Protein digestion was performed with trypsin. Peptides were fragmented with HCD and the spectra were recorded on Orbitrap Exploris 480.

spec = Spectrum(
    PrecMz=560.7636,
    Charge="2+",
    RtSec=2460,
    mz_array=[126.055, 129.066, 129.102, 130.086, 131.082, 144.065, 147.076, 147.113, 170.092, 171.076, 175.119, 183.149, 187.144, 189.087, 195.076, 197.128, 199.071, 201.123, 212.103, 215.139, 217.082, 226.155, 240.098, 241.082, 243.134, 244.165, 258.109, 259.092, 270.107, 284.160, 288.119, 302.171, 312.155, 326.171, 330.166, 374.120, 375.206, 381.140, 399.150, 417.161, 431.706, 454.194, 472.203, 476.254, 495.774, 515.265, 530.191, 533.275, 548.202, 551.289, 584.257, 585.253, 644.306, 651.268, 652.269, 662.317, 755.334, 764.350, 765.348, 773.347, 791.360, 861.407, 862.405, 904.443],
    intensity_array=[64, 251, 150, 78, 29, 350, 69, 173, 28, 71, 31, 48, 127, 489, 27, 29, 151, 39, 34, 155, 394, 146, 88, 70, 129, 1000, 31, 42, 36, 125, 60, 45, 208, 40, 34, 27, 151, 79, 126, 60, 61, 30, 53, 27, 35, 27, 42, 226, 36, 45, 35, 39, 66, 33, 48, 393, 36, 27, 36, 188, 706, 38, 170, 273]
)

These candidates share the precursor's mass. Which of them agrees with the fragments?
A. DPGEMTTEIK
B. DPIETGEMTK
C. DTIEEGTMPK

Choice C (DTIEEGTMPK).

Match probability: 99%
Peak assignments: 129.102 is y(1)-H2O, 130.086 is y(1)-NH3, 147.113 is y(1), 187.144 is int. TI-CO, 189.087 is a(2), 197.128 is int. TI-H2O, 199.071 is b(2)-H2O, 215.139 is int. TI, 217.082 is b(2), 226.155 is y(2)-H2O, 241.082 is int. EE-H2O, 243.134 is int. IE, 244.165 is y(2), 259.092 is int. EE, 270.107 is int. EGT-H2O, 288.119 is int. EGT, 302.171 is a(3), 312.155 is b(3)-H2O, 330.166 is b(3), 375.206 is y(3), 417.161 is int. EEGT, 476.254 is y(4), 515.265 is y(5)-H2O, 533.275 is y(5), 644.306 is y(6)-H2O, 662.317 is y(6), 773.347 is y(7)-H2O, 791.360 is y(7), 904.443 is y(8)